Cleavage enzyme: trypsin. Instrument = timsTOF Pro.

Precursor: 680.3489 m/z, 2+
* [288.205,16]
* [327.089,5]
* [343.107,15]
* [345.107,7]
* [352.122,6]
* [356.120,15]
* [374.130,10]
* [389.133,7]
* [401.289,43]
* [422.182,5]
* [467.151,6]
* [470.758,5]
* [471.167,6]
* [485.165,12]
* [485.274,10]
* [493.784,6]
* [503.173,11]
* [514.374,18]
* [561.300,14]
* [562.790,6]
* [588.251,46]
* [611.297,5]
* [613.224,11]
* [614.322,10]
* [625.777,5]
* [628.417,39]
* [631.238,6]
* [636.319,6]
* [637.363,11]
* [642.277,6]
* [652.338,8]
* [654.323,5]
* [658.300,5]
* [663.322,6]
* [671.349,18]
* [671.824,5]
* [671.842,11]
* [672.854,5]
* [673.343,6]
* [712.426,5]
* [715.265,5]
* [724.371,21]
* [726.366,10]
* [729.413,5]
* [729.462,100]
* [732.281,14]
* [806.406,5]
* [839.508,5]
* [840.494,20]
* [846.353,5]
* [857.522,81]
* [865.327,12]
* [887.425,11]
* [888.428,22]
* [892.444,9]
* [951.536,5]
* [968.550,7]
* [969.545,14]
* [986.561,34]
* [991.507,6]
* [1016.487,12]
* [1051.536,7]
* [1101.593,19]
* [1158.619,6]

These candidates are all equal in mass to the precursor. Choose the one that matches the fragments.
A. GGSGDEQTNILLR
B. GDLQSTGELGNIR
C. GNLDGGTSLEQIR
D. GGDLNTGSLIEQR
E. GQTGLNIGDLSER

A, which is GGSGDEQTNILLR.

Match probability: 0.99
Labelled peaks: y2 at 288.205; b5-H2O at 356.120; b5 at 374.130; int. SGDE at 389.133; y3 at 401.289; b6-H2O at 485.165; y8-NH3^2+ at 485.274; y8^2+ at 493.784; b6 at 503.173; y4 at 514.374; b7-H2O at 613.224; y11-H2O^2+ at 614.322; y5 at 628.417; b7 at 631.238; p-H2O^2+ at 671.349; p-NH3^2+ at 671.842; y6-NH3 at 712.426; b8-NH3 at 715.265; y6 at 729.462; b8 at 732.281; y7-H2O at 839.508; y7-NH3 at 840.494; y7 at 857.522; y8-H2O at 968.550; y8-NH3 at 969.545; y8 at 986.561; y9 at 1101.593; y10 at 1158.619